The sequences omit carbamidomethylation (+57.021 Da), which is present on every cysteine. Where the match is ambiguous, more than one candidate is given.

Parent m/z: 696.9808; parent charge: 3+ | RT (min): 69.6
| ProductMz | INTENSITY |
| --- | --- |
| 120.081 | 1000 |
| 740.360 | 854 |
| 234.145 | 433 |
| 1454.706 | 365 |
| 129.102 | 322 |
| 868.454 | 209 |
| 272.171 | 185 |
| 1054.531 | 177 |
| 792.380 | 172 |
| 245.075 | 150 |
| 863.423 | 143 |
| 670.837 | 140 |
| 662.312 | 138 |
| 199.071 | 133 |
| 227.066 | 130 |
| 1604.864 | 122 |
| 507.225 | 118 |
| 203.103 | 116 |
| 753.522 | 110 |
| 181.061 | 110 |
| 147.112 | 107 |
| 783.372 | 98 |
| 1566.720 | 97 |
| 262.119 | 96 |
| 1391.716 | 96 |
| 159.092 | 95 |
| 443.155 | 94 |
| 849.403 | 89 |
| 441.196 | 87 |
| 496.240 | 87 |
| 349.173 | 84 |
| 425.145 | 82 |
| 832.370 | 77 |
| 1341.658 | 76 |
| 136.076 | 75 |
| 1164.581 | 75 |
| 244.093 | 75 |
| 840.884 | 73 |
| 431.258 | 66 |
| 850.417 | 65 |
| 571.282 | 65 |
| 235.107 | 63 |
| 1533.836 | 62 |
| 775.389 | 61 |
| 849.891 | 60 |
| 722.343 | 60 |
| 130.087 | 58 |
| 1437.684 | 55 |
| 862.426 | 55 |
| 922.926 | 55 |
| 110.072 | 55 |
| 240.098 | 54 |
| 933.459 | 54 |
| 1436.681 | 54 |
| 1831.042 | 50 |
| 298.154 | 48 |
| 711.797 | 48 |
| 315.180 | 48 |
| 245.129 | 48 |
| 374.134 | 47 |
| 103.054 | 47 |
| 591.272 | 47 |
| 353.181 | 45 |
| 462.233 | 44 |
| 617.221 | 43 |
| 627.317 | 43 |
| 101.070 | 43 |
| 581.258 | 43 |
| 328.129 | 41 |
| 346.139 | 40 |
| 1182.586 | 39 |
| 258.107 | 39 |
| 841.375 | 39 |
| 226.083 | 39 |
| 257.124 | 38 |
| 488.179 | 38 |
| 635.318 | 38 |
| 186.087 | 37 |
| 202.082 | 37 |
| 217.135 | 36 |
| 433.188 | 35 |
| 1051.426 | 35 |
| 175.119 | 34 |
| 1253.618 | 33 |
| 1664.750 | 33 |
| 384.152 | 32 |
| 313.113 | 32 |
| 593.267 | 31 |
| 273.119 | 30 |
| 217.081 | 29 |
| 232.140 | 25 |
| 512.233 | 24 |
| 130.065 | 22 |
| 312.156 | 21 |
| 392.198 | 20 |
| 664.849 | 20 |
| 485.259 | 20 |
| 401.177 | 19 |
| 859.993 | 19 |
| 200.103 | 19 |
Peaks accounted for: 120.081: immonium F, 740.360: y6, 234.145: y2, 1454.706: y12, 129.102: y1-H2O, 868.454: y7, 1054.531: y8, 792.380: y13(2+), 245.075: b2, 670.837: y11(2+), 662.312: y11-NH3(2+), 227.066: b2-H2O, 507.225: PFFD internal, 147.112: y1, 783.372: y13-H2O(2+), 1566.720: y13-NH3, 262.119: FN internal, 159.092: immonium W, 849.403: y14(2+), 496.240: y4, 349.173: y3, 1164.581: y9-H2O, 244.093: NE internal, 840.884: y14-NH3(2+), 722.343: y6-H2O, 130.087: y1-NH3, 1437.684: y12-NH3, 922.926: y15(2+), 1436.681: y12-H2O, 315.180: WK internal, 245.129: PF internal, 374.134: b3-H2O, 617.221: b5-H2O, 627.317: y10(2+), 101.070: immonium Q, 1182.586: y9, 226.083: NE-H2O internal, 488.179: b4-H2O, 202.082: NS internal, 217.135: PF-CO internal, 1253.618: y10, 273.119: NSA internal, 217.081: a2, 392.198: PFF internal, 401.177: NSAQ internal, 200.103: AQ internal
Candidates:
  EDFNENSAQWKPFFDSK (high, 99%)
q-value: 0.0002; Residues the ladder does not order: E1-D2, P12-F13

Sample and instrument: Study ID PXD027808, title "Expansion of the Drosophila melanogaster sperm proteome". The specimen is from Drosophila melanogaster. Protein cleavage by trypsin. The instrument used was Q Exactive.